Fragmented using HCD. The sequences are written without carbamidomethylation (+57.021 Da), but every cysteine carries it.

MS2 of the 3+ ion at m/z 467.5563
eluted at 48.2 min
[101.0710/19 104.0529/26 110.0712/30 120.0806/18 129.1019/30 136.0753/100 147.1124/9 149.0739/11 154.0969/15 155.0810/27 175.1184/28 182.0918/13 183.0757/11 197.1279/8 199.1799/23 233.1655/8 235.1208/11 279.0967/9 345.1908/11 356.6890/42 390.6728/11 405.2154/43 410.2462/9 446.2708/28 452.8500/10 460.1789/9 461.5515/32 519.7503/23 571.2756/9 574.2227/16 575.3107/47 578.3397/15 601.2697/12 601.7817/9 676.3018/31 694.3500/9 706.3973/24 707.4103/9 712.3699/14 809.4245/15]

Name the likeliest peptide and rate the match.
QAYDNPHEALSR
How sure: very strong, 99%

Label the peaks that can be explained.
y1 (175.1184) | y4 (446.2708) | y5 (575.3107) | y6 (712.3699) | y6++ (356.6890) | y7 (809.4245) | y7++ (405.2154) | y9++ (519.7503) | b2-H2O (182.0918) | b2-NH3 (183.0757) | b4-H2O (460.1789) | b5-H2O (574.2227) | a1 (101.0710) | prec-H2O+++ (461.5515) | internal-YD (279.0967) | imm(H) (110.0712) | imm(Y) (136.0753)

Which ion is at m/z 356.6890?
m/z 356.6890 is identified as y6++, representing the last 6 residues (HEALSR), charge 2+.

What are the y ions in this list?
y1, y4, y5, y6, y7 and y9.